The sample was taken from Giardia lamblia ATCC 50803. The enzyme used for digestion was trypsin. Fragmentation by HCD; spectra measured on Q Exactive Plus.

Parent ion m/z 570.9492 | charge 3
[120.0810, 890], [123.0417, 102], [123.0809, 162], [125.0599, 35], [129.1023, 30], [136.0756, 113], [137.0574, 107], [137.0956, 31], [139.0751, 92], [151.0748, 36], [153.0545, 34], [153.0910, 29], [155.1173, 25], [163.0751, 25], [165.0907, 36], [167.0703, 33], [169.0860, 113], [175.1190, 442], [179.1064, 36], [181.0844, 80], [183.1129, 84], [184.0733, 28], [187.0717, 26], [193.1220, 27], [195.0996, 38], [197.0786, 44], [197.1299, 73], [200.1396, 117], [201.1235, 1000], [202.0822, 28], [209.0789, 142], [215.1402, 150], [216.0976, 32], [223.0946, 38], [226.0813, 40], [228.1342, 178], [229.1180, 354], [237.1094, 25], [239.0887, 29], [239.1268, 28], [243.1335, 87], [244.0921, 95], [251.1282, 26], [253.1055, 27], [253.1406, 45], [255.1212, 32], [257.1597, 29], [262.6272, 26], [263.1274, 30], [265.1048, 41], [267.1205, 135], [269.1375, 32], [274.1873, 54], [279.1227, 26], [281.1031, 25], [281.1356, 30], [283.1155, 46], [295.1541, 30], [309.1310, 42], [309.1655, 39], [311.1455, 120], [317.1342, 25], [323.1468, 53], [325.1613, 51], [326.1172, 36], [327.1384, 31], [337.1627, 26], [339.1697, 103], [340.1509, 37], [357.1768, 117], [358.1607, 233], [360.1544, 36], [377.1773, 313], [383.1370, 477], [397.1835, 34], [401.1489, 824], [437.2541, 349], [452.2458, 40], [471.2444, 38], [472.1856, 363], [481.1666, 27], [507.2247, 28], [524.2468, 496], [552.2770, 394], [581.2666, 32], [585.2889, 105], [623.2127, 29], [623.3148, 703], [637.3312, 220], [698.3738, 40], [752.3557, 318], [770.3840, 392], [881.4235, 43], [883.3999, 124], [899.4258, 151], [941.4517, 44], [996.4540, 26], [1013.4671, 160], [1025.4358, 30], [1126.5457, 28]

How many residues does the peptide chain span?
Residue count: 14.

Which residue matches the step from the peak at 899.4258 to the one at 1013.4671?
With a residue mass of 114.0429, asparagine (N) matches the gap of 114.0413.

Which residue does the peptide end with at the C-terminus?
R, arginine.

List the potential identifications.
#1 DLELNLNEFADYVR (0.99)

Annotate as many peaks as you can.
175.1190 [y1], 274.1873 [y2], 437.2541 [y3], 552.2770 [y4], 623.3148 [y5], 770.3840 [y6], 899.4258 [y7], 1013.4671 [y8], 1126.5457 [y9], 229.1180 [b2], 358.1607 [b3], 471.2444 [b4], 585.2889 [b5], 698.3738 [b6], 941.4517 [b8], 257.1597 [y2-NH3], 340.1509 [b3-H2O], 201.1235 [a2], 187.0717 [internal-AD], 200.1396 [internal-LN-CO], 215.1402 [internal-LE-CO], 216.0976 [internal-NE-CO], 226.0813 [internal-NE-H2O], 228.1342 [internal-LN], 243.1335 [internal-LE], 244.0921 [internal-NE], 357.1768 [internal-ELN], 120.0810 [immonium F], 136.0756 [immonium Y]

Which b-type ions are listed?
b2, b3, b4, b5, b6 and b8.

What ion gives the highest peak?
m/z: 201.1235 | Ion: a2 | Description: the first 2 residues (DL), charge 1+, minus CO